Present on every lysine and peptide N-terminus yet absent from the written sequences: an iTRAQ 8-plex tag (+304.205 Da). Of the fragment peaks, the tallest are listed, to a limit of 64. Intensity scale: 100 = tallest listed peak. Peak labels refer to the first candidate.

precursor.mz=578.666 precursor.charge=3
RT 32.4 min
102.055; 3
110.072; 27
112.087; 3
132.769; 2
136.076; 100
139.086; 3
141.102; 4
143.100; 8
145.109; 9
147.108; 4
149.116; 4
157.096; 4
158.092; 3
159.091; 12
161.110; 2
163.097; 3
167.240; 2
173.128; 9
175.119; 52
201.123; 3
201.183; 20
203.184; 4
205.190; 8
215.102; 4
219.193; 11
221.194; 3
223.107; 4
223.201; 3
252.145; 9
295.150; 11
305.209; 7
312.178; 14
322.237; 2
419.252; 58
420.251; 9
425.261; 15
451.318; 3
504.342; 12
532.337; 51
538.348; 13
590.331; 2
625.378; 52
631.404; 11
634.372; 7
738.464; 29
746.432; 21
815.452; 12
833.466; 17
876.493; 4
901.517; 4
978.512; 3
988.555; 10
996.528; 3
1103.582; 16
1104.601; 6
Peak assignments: 175.119 (y1 +R), 312.178 (y2 +H), 425.261 (y3 +I), 538.348 (y4 +I), 625.378 (y5 +S), 738.464 (y6 +L), 901.517 (y7 +Y), 988.555 (y8 +S), 1103.582 (y9 +D), 419.252 (b1 +N), 532.337 (b2 +L), 631.404 (b3 +V), 746.432 (b4 +D), 833.466 (b5 +S), 996.528 (b6 +Y), 158.092 (y1-NH3), 295.150 (y2-NH3), 815.452 (b5-H2O), 978.512 (b6-H2O), 504.342 (a2), 173.128 (LS-CO internal), 201.123 (LS internal), 215.102 (VD internal), 110.072 (imm. H), 112.087 (imm. R-NH3), 136.076 (imm. Y), 305.209 (intact tag)
Interpretation: NLVDSYLSIIHR (0.99)
PTMs: only the fixed ones | Chemical formula: C71[13C]7H128N21[15N]O22 | Calculated monoisotopic mass: 1732.9779 Da | Cleavages seen: 11 of 11 | Observed mass: 1732.976 Da | Residues the ladder does not order: none

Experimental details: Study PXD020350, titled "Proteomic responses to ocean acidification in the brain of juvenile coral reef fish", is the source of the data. Material from Acanthochromis polyacanthus was analysed. Conditions of this sample: material: whole brain; time: juvenile, 5 weeks old; extract: protein, tryptic peptides, SCX fractionated; mixed channels: control and elevated CO2 (short-term, long-term, inter-generational) for sensitive and tolerant parental phenotypes. Proteins were cut into peptides with trypsin. Recorded on Q Exactive HF.